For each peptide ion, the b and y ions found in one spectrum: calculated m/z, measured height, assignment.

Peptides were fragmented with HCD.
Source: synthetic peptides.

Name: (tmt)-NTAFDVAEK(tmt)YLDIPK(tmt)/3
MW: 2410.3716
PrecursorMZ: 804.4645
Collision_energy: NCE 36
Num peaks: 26
344.213 16 b1
376.276 32 y1
445.261 14 b2
473.328 100 y2
516.298 13 b3
586.413 46 y3
663.366 6 b4
667.926 15 y7(2+)
701.440 14 y4
717.903 21 b9(2+)
732.447 5 y8(2+)
767.966 7 y9(2+)
778.393 36 b5
799.435 17 b10(2+)
814.524 8 y5
817.500 21 y10(2+)
855.977 8 b11(2+)
875.014 4 y11(2+)
877.462 10 b6
913.490 66 b12(2+)
948.499 9 b7
970.032 12 b13(2+)
977.587 7 y6
984.066 3 y13(2+)
1034.590 5 y14(2+)
1077.541 7 b8

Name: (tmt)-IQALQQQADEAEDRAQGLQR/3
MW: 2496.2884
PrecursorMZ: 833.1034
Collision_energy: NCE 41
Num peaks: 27
175.119 65 y1
303.178 10 y2
343.254 49 b1
414.744 43 y7(2+)
416.262 5 y3
471.313 69 b2
472.257 18 y8(2+)
473.283 19 y4
536.778 2 y9(2+)
542.350 100 b3
572.297 16 y10(2+)
601.342 11 y5
636.818 33 y11(2+)
655.434 59 b4
672.379 34 y6
729.850 3 y13(2+)
783.493 30 b5
793.880 2 y14(2+)
828.480 11 y7
911.551 9 b6
943.507 3 y8
978.480 4 y17(2+)
1013.999 3 y18(2+)
1039.610 3 b7
1078.028 4 y19(2+)
1225.674 4 b9
1272.629 3 y11